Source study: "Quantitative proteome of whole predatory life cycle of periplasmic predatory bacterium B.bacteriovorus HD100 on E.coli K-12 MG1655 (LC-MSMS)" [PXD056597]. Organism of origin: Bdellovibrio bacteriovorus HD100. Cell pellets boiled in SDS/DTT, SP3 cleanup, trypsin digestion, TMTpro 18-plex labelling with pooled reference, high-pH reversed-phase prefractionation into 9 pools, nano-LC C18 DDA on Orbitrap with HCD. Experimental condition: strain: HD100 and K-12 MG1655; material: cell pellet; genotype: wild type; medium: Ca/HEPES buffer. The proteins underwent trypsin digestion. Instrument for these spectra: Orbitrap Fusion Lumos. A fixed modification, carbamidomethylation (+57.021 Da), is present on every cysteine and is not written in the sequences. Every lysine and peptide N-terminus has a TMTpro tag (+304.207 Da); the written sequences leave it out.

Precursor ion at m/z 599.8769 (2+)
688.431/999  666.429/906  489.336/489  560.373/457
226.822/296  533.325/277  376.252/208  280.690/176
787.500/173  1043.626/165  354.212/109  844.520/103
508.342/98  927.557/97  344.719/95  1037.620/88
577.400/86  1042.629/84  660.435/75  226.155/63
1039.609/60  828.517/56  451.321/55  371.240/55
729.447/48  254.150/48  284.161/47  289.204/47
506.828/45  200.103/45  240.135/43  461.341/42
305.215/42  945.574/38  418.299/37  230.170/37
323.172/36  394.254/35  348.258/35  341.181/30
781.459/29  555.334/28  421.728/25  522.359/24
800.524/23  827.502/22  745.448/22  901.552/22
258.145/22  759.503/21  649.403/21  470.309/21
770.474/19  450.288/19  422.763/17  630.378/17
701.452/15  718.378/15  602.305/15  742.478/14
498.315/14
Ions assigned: 666.429 (y6); 533.325 (b2); 354.212 (y3-NH3); 828.517 (b5); 371.240 (y3); 729.447 (b4); 305.215 (tag ion); 418.299 (b1); 781.459 (y7); 800.524 (a5); 649.403 (y6-NH3); 470.309 (y4); 630.378 (b3); 701.452 (a4)
ID: LDPVVPVR (confidence 0.99)
Molecular formula: C49[13C]7H96N12[15N]2O14 | Calculated monoisotopic mass: 1197.7406 Da | Share of listed intensity explained: 26% | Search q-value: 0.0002 | From protein: Dipeptidyl aminopeptidase/acylaminoacyl-peptidase (Bd3709, Q6MH49) | Location: 220-227